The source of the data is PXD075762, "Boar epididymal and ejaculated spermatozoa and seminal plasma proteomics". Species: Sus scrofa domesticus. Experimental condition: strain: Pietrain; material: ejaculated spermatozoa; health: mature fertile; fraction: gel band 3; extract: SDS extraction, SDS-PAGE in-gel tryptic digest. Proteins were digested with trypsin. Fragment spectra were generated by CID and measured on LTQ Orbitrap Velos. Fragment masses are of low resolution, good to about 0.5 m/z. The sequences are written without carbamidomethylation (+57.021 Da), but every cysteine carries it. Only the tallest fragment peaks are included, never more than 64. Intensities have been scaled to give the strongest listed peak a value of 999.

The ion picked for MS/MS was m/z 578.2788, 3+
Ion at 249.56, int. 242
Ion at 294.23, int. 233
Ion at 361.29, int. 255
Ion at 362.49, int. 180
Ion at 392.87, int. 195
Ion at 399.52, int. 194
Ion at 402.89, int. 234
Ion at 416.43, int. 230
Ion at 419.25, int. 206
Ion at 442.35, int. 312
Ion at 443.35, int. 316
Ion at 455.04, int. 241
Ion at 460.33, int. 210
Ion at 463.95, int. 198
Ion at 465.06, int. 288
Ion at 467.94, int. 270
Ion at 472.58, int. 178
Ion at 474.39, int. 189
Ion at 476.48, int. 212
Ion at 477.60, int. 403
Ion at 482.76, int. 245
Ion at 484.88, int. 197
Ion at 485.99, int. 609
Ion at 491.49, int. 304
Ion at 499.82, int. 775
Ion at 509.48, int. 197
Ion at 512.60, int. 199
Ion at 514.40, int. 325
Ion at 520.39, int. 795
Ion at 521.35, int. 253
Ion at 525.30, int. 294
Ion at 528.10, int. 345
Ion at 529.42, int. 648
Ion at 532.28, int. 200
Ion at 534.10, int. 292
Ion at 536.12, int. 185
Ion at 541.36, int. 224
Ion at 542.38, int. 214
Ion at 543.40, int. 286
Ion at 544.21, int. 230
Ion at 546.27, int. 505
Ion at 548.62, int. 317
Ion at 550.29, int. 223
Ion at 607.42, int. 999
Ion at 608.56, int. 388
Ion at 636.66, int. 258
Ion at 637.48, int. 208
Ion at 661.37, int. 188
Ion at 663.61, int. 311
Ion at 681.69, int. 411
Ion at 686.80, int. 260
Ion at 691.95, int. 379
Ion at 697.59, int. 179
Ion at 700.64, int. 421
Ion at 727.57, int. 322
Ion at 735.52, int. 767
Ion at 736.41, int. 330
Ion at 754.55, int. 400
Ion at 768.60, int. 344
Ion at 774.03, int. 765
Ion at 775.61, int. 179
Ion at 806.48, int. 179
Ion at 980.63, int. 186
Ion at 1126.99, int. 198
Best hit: DAM(ox)QHTQGLQFVWR
Reliability: 0.99
Elemental formula: C76H113N23O22S
Calculated mass: 1731.8151 Da
Precursor error: -0.3 ppm
Share of listed intensity explained: 30%
Bond coverage: 8 of 13
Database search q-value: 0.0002
Taxon: Sus scrofa
Neutral mass: 1731.815 Da
Ions assigned: y2 at 361.29, y3 at 460.33, y4 at 607.42, y5 at 735.52, y10^2 at 636.66, y11^2 at 700.64, y12^2 at 774.03, b8^2 at 443.35, b9^2 at 499.82, b12^2 at 686.80, y3-H2O at 442.35, y4 iso1 at 608.56, y5 iso1 at 736.41